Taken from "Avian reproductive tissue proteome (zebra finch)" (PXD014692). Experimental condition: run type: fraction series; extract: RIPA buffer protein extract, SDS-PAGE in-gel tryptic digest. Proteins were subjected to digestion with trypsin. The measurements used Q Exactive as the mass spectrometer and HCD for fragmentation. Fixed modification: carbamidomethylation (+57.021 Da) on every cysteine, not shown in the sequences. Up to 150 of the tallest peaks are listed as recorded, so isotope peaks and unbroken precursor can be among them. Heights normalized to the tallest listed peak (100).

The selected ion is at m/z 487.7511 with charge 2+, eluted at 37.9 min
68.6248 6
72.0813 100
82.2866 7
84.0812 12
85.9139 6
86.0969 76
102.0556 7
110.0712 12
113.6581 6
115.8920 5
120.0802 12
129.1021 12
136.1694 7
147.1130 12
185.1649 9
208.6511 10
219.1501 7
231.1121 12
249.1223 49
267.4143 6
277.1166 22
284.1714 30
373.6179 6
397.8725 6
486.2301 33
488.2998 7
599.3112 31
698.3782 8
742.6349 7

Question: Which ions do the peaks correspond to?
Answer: imm V at 72.0813, imm L/I at 86.0969, a2 at 249.1223, y5 at 599.3112, y2 at 284.1714, b2 at 277.1166, y1 at 147.1130, y1-H2O at 129.1021, imm K-NH3 at 84.0812, imm H at 110.0712, imm F at 120.0802, y6 at 698.3782, a1 at 102.0556

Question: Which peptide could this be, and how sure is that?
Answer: EFVISDHK [95%]

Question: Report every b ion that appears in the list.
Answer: b2.

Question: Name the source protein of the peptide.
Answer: Coactosin-like protein (COTL1, A0A674HIF9), residues 400 to 407.